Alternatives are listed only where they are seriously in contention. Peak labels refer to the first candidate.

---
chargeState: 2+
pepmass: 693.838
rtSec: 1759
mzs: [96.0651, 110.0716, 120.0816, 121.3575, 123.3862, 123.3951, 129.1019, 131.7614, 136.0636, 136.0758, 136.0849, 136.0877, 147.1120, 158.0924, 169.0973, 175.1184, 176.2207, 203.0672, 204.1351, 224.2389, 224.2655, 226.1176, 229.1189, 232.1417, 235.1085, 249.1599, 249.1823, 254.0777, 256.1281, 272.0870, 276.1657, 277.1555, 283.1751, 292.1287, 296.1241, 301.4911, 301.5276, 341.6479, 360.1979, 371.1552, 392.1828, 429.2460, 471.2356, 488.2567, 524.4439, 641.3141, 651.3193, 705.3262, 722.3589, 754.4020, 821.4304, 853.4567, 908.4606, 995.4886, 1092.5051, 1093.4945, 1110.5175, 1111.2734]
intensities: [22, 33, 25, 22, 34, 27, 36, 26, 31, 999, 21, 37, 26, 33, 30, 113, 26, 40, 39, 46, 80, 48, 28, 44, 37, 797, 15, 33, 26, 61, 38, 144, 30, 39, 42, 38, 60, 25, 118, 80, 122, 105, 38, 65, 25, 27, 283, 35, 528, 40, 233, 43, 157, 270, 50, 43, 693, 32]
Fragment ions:
175.1184 y1
232.1417 y2
360.1979 y4
488.2567 y5
651.3193 y6
722.3589 y7
821.4304 y8
908.4606 y9
995.4886 y10
1110.5175 y11
277.1555 b2
392.1828 b3
158.0924 y1-17
471.2356 y5-17
705.3262 y7-17
1092.5051 y11-18
1093.4945 y11-17
249.1599 a2
203.0672 internal DS
229.1189 internal ID
235.1085 internal AY
292.1287 internal YQ
136.0758 imm(Y)
Leading candidate: YIDSSVAYQGAGR, probability 0.99
Molecular formula: C60H91N17O21 | Calculated mass: 1385.6575 Da | Share of listed intensity explained: 79% | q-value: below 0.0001 | Protein: Thymidylate kinase (tmk, A0ABY6IA16) | Protein positions: 615-627 | Protein's organism: Streptomyces peucetius

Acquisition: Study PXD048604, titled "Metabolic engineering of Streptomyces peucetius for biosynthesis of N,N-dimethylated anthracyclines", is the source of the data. Taxon: Streptomyces peucetius subsp. caesius. Protein cleavage by trypsin. Run on Q Exactive HF, fragmented with HCD.